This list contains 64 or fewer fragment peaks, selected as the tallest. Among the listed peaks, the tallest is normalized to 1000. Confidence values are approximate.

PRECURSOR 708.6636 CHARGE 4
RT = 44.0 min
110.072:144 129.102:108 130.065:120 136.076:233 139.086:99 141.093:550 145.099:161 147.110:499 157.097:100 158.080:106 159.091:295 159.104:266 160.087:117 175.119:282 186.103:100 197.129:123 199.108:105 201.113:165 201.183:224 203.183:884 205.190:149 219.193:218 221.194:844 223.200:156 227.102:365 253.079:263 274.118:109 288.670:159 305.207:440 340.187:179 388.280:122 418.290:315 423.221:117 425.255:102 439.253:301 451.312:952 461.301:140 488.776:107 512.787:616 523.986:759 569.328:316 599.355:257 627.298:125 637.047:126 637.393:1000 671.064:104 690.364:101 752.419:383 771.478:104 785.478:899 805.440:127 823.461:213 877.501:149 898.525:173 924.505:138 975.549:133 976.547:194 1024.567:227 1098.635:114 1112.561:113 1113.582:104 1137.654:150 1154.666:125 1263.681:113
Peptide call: [+304.2054]-RDSTLFIK[+304.2054]PELTANWK[+304.2054] (confidence 0.99)
PTMs: an iTRAQ 8-plex tag on the N-terminus, an iTRAQ 8-plex tag on K8 and an iTRAQ 8-plex tag on K16 | Molecular formula: C109[13C]21H211N32[15N]3O34 | Error: -7.8 ppm | Explained intensity: 40% | Bonds covered: 9 of 15 | Neutral mass: 2830.625 Da | Cleavage: one end was not made by the enzyme | Order not shown by the fragments: R1-D2, S3-L5, P9-E10, T12-N14
Peak annotations:
y2: 637.393
y1: 451.312
b8++: 785.478
b8+++: 523.986
b6++: 512.787
b7++: 569.328
b5++: 439.253
Imm-W: 159.091
b10+++: 599.355
b6: 1024.567
PEL internal: 340.187
b10++: 898.525
b2++: 288.670
b7: 1137.654
b5: 877.501
y4-NH3: 805.440
b11+++: 637.047

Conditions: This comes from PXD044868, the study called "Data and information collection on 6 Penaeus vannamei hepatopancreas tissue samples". The sample comes from Penaeus vannamei. Experimental condition: material: hepatopancreas; treatment: white spot syndrome virus infection; time: 12 h post infection. The peptides result from digestion with trypsin. The experiment used Q Exactive HF as its mass spectrometer.